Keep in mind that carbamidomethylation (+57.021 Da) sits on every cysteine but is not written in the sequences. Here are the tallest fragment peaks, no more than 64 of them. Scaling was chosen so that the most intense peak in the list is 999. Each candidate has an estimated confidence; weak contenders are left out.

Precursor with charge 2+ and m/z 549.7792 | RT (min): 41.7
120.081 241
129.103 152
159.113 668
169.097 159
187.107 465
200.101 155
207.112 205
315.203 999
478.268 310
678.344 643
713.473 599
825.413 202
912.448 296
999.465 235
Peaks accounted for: 315.20 y3; 478.27 y4; 678.34 y6; 825.41 y7; 912.45 y8; 999.47 y9; 187.11 b2; 129.10 y1-H2O; 169.10 b2-H2O; 159.11 a2; 120.08 imm. F
Peptide matches:
* VSSFAEYPAK [confident]
Chemical formula: C51H75N11O16 | Monoisotopic mass: 1097.5393 Da | Share of listed intensity explained: 82%

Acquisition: The sample analysed here came from Microbacterium sp. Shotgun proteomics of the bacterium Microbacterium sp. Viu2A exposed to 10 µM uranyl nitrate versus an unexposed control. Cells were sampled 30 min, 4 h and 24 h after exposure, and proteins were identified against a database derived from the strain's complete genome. Conditions of this sample: strain: Viu2A. The proteins underwent trypsin digestion. Instrument = Q Exactive HF.